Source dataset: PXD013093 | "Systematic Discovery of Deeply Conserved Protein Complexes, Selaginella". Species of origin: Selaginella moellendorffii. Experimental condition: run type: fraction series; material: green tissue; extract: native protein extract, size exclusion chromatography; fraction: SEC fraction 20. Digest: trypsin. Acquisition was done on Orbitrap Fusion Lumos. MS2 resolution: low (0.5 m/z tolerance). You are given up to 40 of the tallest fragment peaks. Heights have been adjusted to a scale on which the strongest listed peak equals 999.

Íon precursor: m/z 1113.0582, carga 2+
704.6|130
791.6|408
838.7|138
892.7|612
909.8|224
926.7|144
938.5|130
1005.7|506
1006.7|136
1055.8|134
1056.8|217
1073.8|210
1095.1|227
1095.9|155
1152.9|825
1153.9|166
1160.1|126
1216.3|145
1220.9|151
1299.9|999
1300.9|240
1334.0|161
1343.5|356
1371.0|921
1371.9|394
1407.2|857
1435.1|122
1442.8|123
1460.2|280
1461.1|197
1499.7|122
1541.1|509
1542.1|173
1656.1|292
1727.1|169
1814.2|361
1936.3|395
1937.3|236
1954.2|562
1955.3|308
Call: QGLISADGLAFFLTSSTEDPR
ID confidence: 0.99
Molecular formula: C98H153N25O34
Calculated mass: 2224.1012 Da
Explained intensity: 78%
Cleavages seen: 12 of 20
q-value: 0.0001
Measured neutral mass: 2224.102 Da
Peak annotations:
| m/z | ion |
|---|---|
| 704.6 | y6 |
| 791.6 | y7 |
| 838.7 | b9-NH3 |
| 892.7 | y8 |
| 909.8 | b10-NH3 |
| 926.7 | b10 |
| 1005.7 | y9 |
| 1006.7 | y9 M+1 |
| 1055.8 | b11-H2O |
| 1056.8 | b11-NH3 |
| 1073.8 | b11 |
| 1152.9 | y10 |
| 1153.9 | y10 M+1 |
| 1220.9 | b12 |
| 1299.9 | y11 |
| 1300.9 | y11 M+1 |
| 1334.0 | b13 |
| 1371.0 | y12 |
| 1371.9 | y12 M+1 |
| 1435.1 | b14 |
| 1541.1 | y14 |
| 1542.1 | y14 M+1 |
| 1656.1 | y15 |
| 1727.1 | y16 |
| 1814.2 | y17 |
| 1936.3 | b19-H2O |
| 1937.3 | b19-H2O M+1 |
| 1954.2 | b19 |
| 1955.3 | b19 M+1 |